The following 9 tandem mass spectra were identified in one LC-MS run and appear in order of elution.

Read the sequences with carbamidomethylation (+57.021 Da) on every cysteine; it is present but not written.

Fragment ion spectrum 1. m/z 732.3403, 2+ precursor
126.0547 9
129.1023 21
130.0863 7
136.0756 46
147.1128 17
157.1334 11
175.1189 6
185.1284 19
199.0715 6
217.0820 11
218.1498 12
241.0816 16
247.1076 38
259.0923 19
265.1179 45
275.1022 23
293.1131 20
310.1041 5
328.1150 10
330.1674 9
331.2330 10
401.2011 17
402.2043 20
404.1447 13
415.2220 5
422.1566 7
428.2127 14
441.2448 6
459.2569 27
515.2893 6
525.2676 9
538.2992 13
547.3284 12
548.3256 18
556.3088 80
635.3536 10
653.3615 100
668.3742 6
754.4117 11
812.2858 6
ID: EYEESATPPPGTGK as its M+1 isotope [0.99]
Measured neutral mass: 1462.666 Da (M+1 peak)
Annotated peaks:
| m/z | ion |
|---|---|
| 129.1023 | y1-H2O |
| 130.0863 | y1-NH3 |
| 136.0756 | Y immonium |
| 147.1128 | y1 |
| 199.0715 | internal-ES-H2O |
| 217.0820 | internal-ES |
| 241.0816 | internal-EE-H2O |
| 259.0923 | internal-EE |
| 265.1179 | a2 |
| 275.1022 | b2-H2O |
| 293.1131 | b2 |
| 404.1447 | b3-H2O |
| 422.1566 | b3 |
| 441.2448 | y5-H2O |
| 459.2569 | y5 |
| 538.2992 | y6-H2O |
| 556.3088 | y6 |
| 635.3536 | y7-H2O |
| 653.3615 | y7 |
| 754.4117 | y8 |

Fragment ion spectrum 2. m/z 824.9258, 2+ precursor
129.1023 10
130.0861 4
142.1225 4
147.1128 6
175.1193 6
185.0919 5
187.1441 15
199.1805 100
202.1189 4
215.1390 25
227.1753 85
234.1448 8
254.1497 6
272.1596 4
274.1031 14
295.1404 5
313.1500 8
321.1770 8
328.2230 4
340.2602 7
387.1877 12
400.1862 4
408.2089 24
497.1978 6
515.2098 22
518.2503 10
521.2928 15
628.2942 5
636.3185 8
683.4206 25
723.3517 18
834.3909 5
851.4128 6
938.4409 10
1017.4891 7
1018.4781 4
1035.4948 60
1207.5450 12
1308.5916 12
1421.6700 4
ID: LIITGDPSQSDISSSK as its M+1 isotope [0.99]
Measured neutral mass: 1647.837 Da (M+1 peak)
Annotated peaks:
| m/z | ion |
|---|---|
| 129.1023 | y1-H2O |
| 130.0861 | y1-NH3 |
| 147.1128 | y1 |
| 185.0919 | internal-PS |
| 187.1441 | internal-IT-CO |
| 199.1805 | a2 |
| 215.1390 | internal-IT |
| 227.1753 | b2 |
| 234.1448 | y2 |
| 254.1497 | internal-ITG-H2O |
| 272.1596 | internal-ITG |
| 274.1031 | internal-TGD |
| 295.1404 | internal-PSQ-H2O |
| 313.1500 | internal-PSQ |
| 321.1770 | y3 |
| 328.2230 | internal-IIT |
| 340.2602 | b3 |
| 387.1877 | internal-ITGD |
| 408.2089 | y4 |
| 515.2098 | internal-PSQSD |
| 518.2503 | y10^2 |
| 521.2928 | y5 |
| 628.2942 | internal-PSQSDI |
| 636.3185 | y6 |
| 723.3517 | y7 |
| 834.3909 | y8-NH3 |
| 851.4128 | y8 |
| 938.4409 | y9 |
| 1017.4891 | y10-H2O |
| 1018.4781 | y10-NH3 |
| 1035.4948 | y10 |
| 1207.5450 | y12 |
| 1308.5916 | y13 |
| 1421.6700 | y14 |

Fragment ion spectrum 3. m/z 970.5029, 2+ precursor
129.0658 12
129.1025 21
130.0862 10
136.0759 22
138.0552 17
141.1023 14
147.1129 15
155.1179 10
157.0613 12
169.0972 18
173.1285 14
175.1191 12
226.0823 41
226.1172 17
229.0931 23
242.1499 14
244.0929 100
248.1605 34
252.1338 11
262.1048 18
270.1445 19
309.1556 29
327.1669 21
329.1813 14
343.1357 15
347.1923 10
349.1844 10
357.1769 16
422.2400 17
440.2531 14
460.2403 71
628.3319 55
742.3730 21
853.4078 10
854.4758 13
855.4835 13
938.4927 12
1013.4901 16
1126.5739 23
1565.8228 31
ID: SSSIPAGTILE(+14.02)QNPAPDTK [0.90]
Measured neutral mass: 1938.991 Da
Annotated peaks:
| m/z | ion |
|---|---|
| 129.0658 | internal-AG |
| 129.1025 | y1-H2O |
| 130.0862 | y1-NH3 |
| 141.1023 | internal-PA-CO |
| 147.1129 | y1 |
| 157.0613 | b2-H2O |
| 169.0972 | internal-PA |
| 226.1172 | internal-PAG |
| 244.0929 | b3-H2O |
| 248.1605 | y2 |
| 262.1048 | b3 |
| 327.1669 | internal-PAGT |
| 357.1769 | b4-H2O |
| 440.2531 | internal-PAGTI |
| 460.2403 | y4 |
| 628.3319 | y6 |
| 742.3730 | y7 |
| 853.4078 | y8-NH3 |
| 1013.4901 | y9 |
| 1126.5739 | y10 |
| 1565.8228 | y15 |

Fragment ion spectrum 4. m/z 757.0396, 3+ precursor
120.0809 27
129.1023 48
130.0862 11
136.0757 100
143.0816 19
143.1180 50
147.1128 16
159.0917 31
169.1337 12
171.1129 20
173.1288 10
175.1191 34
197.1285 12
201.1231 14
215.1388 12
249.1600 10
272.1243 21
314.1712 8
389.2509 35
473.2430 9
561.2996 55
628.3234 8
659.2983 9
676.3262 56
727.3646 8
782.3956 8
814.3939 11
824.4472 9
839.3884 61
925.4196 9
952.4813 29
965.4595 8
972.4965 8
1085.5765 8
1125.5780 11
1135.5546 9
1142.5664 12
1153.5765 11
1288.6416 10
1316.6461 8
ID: AVWDRPVQNSYLYN(+0.98)GDTIR as its M+1 isotope [0.90]
Measured neutral mass: 2268.097 Da (M+1 peak)
Annotated peaks:
| m/z | ion |
|---|---|
| 136.0757 | Y immonium |
| 143.1180 | a2 |
| 159.0917 | W immonium |
| 169.1337 | internal-PV-CO |
| 171.1129 | b2 |
| 175.1191 | y1 |
| 197.1285 | internal-PV |
| 215.1388 | internal-TI |
| 389.2509 | y3 |
| 561.2996 | y5 |
| 628.3234 | b5 |
| 659.2983 | y6-NH3 |
| 676.3262 | y6 |
| 824.4472 | b7 |
| 839.3884 | y7 |
| 1125.5780 | a10 |
| 1153.5765 | b10 |
| 1288.6416 | a11 |
| 1316.6461 | b11 |

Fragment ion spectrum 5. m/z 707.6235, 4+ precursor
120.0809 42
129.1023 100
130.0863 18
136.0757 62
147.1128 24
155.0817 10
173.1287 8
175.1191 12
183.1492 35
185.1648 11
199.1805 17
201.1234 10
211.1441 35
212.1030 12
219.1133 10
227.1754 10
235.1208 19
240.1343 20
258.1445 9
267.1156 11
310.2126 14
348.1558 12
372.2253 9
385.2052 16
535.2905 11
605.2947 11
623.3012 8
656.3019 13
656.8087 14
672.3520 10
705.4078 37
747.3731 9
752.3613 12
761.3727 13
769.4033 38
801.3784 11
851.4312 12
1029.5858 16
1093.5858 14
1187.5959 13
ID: KEFAEFVDKGCPLVIGGPLPHVM(+15.99)AAK as its M+1 isotope [0.90]
Measured neutral mass: 2826.465 Da (M+1 peak)
Annotated peaks:
| m/z | ion |
|---|---|
| 120.0809 | F immonium |
| 129.1023 | y1-H2O |
| 130.0863 | y1-NH3 |
| 147.1128 | y1 |
| 201.1234 | y2-NH3 |
| 212.1030 | internal-GGP |
| 240.1343 | b2-H2O |
| 258.1445 | b2 |
| 310.2126 | internal-PLV |
| 348.1558 | internal-EFA |
| 372.2253 | y4-CH4SO |
| 385.2052 | y7^2 |
| 535.2905 | y5 |
| 605.2947 | b5 |
| 623.3012 | internal-PHVM(+15.99)AA |
| 656.3019 | b11^2 |
| 656.8087 | b11^2+i |
| 672.3520 | y6 |
| 705.4078 | y7-CH4SO |
| 752.3613 | b6 |
| 761.3727 | b13^2 |
| 769.4033 | y7 |
| 851.4312 | b7 |
| 1029.5858 | y11-CH4SO |
| 1093.5858 | y11 |

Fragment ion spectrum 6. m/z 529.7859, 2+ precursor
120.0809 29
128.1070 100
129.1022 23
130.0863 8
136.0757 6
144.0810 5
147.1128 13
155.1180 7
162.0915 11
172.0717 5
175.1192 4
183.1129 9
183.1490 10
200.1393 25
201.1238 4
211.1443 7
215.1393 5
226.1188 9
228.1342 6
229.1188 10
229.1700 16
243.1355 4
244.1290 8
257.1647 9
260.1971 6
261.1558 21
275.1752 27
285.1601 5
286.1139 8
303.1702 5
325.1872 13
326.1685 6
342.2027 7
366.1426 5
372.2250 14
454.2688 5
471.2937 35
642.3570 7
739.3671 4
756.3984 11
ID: (+42.01)-LFNGNPLNK [0.85] / none of these [0.15]
Measured neutral mass: 1057.557 Da
Annotated peaks:
| m/z | ion |
|---|---|
| 120.0809 | F immonium |
| 128.1070 | a1 |
| 129.1022 | y1-H2O |
| 130.0863 | y1-NH3 |
| 147.1128 | y1 |
| 172.0717 | internal-NG |
| 183.1490 | internal-PL-CO |
| 200.1393 | internal-LN-CO |
| 211.1443 | internal-PL |
| 228.1342 | internal-LN |
| 244.1290 | y2-NH3 |
| 261.1558 | y2 |
| 275.1752 | a2 |
| 285.1601 | b2-H2O |
| 286.1139 | internal-NGN |
| 303.1702 | b2 |
| 325.1872 | internal-NPL |
| 454.2688 | y4-NH3 |
| 471.2937 | y4 |
| 642.3570 | y6 |
| 739.3671 | y7-NH3 |
| 756.3984 | y7 |

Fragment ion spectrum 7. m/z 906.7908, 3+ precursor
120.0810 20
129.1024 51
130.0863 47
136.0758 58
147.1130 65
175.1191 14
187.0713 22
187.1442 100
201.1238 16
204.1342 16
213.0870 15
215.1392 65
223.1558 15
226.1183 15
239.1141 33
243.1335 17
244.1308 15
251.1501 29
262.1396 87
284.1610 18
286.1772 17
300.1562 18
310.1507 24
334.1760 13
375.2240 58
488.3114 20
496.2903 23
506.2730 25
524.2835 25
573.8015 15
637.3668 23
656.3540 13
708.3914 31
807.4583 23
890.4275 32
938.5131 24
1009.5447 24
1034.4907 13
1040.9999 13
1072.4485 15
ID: TIATHLSTLSNDSTEHAMVGYILDK as its M+1 isotope [0.99]
Measured neutral mass: 2717.351 Da (M+1 peak)
Annotated peaks:
| m/z | ion |
|---|---|
| 129.1024 | y1-H2O |
| 130.0863 | y1-NH3 |
| 136.0758 | Y immonium |
| 147.1130 | y1 |
| 187.1442 | a2 |
| 201.1238 | internal-LS |
| 215.1392 | b2 |
| 223.1558 | internal-HL-CO |
| 239.1141 | internal-TH |
| 244.1308 | y2-H2O |
| 251.1501 | internal-HL |
| 262.1396 | y2 |
| 286.1772 | b3 |
| 310.1507 | internal-ATH |
| 334.1760 | internal-GYI |
| 375.2240 | y3 |
| 488.3114 | y4 |
| 496.2903 | a5 |
| 506.2730 | b5-H2O |
| 524.2835 | b5 |
| 573.8015 | y10^2 |
| 637.3668 | b6 |
| 708.3914 | y6 |
| 807.4583 | y7 |
| 890.4275 | b17^2 |
| 1009.5447 | y9 |
| 1040.9999 | y19^2 |

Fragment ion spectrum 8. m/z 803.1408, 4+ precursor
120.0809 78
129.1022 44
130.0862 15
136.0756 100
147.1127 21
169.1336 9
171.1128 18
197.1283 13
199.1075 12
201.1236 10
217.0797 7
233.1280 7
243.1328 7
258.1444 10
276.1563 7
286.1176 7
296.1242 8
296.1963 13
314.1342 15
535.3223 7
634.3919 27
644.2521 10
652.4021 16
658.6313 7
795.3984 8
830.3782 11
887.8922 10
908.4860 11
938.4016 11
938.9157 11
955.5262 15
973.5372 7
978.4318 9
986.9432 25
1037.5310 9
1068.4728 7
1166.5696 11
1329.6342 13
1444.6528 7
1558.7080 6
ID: EVKPVVFSSVYPTDTNDYEELRESFEK as its M+2 isotope [0.99]
Measured neutral mass: 3208.534 Da (M+2 peak)
Annotated peaks:
| m/z | ion |
|---|---|
| 120.0809 | F immonium |
| 129.1022 | y1-H2O |
| 130.0862 | y1-NH3 |
| 136.0756 | Y immonium |
| 147.1127 | y1 |
| 169.1336 | internal-PV-CO |
| 171.1128 | internal-PT-CO |
| 197.1283 | internal-PV |
| 199.1075 | internal-PT |
| 201.1236 | a2 |
| 217.0797 | internal-TD |
| 243.1328 | internal-EL |
| 258.1444 | y2-H2O |
| 276.1563 | y2 |
| 296.1242 | internal-PTD-H2O |
| 296.1963 | internal-PVV |
| 314.1342 | internal-PTD |
| 535.3223 | b5-H2O |
| 634.3919 | b6-H2O |
| 644.2521 | internal-PTDTND |
| 652.4021 | b6 |
| 795.3984 | y6 |
| 830.3782 | y13^2 |
| 887.8922 | y14^2 |
| 908.4860 | y7 |
| 955.5262 | b9-H2O |
| 973.5372 | b9 |
| 978.4318 | y16-NH3^2 |
| 986.9432 | y16^2 |
| 1037.5310 | y8 |
| 1068.4728 | y17^2 |
| 1166.5696 | y9 |
| 1329.6342 | y10 |
| 1444.6528 | y11 |
| 1558.7080 | y12 |

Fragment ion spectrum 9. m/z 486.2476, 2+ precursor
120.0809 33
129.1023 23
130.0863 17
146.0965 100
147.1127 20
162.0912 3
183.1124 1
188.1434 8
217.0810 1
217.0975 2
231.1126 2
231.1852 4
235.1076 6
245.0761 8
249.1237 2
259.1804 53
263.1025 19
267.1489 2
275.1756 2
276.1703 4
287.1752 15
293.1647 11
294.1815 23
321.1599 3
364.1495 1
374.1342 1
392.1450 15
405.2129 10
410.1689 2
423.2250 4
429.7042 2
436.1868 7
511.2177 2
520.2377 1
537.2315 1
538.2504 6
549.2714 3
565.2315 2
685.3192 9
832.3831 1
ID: (+26.02)-IFFDEFK [0.90]
Measured neutral mass: 970.481 Da
Annotated peaks:
| m/z | ion |
|---|---|
| 120.0809 | F immonium |
| 129.1023 | y1-H2O |
| 130.0863 | y1-NH3 |
| 147.1127 | y1 |
| 217.0810 | internal-DE-CO |
| 235.1076 | internal-FD-CO |
| 245.0761 | internal-DE |
| 259.1804 | a2 |
| 263.1025 | internal-FD |
| 276.1703 | y2-H2O |
| 287.1752 | b2 |
| 294.1815 | y2 |
| 374.1342 | internal-FDE-H2O |
| 392.1450 | internal-FDE |
| 405.2129 | y3-H2O |
| 410.1689 | internal-FFD |
| 423.2250 | y3 |
| 520.2377 | y4-H2O |
| 538.2504 | y4 |
| 549.2714 | b4 |
| 685.3192 | y5 |
| 832.3831 | y6 |

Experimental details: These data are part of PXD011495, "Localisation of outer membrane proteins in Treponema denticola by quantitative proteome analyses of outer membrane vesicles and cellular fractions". The sample comes from Treponema denticola ATCC 35405. Label-free proteomics of Treponema denticola outer membrane vesicles and cellular fractions to localise outer membrane proteins and lipoproteins. Whole cell samples are compared with other fractions across replicates. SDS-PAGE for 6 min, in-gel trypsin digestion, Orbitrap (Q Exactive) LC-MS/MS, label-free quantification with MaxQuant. Protease: trypsin. Tandem mass spectra were obtained on Q Exactive.